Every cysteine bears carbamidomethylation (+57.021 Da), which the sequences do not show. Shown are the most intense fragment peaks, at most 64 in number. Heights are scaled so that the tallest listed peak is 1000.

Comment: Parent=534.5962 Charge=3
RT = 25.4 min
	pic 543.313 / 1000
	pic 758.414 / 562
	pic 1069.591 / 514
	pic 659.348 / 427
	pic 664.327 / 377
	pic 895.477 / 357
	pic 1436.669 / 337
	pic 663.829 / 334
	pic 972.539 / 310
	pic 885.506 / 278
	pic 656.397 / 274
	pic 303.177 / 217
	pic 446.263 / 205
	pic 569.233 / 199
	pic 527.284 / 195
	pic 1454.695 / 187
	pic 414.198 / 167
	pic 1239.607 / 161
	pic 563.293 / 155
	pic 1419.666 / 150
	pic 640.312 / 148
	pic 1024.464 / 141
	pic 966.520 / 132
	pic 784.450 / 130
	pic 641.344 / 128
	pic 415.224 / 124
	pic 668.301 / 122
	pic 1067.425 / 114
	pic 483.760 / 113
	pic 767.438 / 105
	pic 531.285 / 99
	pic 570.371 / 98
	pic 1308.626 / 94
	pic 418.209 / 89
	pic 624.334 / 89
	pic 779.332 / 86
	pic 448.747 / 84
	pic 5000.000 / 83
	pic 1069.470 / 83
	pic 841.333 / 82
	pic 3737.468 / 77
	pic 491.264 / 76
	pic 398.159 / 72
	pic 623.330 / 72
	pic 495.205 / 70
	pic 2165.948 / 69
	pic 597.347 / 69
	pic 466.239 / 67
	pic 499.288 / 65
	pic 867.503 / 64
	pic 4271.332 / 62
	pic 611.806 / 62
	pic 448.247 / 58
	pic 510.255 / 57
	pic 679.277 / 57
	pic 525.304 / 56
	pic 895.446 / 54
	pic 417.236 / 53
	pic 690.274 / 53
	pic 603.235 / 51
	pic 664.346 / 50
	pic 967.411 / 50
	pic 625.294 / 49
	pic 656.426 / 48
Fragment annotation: {"303.177": "y2", "418.209": "y3", "531.285": "y4", "659.348": "y5", "758.414": "y6", "895.477": "y7", "448.247": "y7^2", "966.520": "y8", "483.760": "y8^2", "1239.607": "y11", "663.829": "y12^2", "1454.695": "y13", "641.344": "y5-18", "611.806": "y11-17^2", "1308.626": "y12-18", "1436.669": "y13-18", "690.274": "b7-17", "664.327": "y12^2 M+1"}
Hits:
#1 FQSDGTAHVQIDQR: 99%
Error: +4.6 ppm
Matched intensity: 38%
Bond coverage: 10 of 13
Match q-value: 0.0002

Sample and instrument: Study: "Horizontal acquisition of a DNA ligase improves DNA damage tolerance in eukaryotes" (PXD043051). The sample material stems from Adineta vaga. Sample conditions: material: whole animal soluble protein extract. The enzyme used for digestion was trypsin. Mass spectrometer: timsTOF Pro.